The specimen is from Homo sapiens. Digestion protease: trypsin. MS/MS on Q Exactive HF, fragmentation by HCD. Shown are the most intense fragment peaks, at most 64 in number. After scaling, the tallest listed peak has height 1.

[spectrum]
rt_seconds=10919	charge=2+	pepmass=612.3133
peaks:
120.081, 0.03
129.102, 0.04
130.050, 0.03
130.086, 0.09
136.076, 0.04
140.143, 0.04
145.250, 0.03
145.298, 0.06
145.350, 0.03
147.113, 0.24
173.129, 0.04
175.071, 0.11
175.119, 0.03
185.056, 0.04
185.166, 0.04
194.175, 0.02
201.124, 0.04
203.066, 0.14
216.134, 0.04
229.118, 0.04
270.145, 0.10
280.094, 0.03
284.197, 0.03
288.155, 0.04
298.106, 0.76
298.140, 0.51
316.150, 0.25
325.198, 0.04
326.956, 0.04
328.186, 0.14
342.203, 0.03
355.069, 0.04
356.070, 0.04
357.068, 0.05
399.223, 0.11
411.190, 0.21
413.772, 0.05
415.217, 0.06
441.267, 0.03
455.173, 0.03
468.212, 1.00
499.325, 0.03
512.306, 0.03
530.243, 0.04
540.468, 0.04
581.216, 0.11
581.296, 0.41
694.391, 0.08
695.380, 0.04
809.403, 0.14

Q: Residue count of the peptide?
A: The peptide has 11 residues.

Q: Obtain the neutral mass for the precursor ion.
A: 1222.612 Da; that is (m/z − 1.00728) times 2.

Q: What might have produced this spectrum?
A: DSLVDIIGIC(triox)K (prob. 90%)

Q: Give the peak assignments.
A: 129.10 y1-H2O, 130.09 y1-NH3, 147.11 y1, 173.13 SL-CO internal, 175.07 a2, 185.06 b2-H2O, 201.12 SL internal, 203.07 b2, 229.12 DI internal, 280.09 y2-H2O, 284.20 IIG internal, 288.16 a3, 298.11 y2, 298.14 b3-H2O, 316.15 b3, 328.19 LVD internal, 342.20 DII internal, 399.22 DIIG internal, 411.19 y3, 415.22 b4, 441.27 LVDI internal, 468.21 y4, 530.24 b5, 581.30 y5, 809.40 y7

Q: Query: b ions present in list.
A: b2, b3, b4 and b5.

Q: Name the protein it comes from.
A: Replication protein A 70 kDa DNA-binding subunit (RPA1, P27694), residues 314 to 324.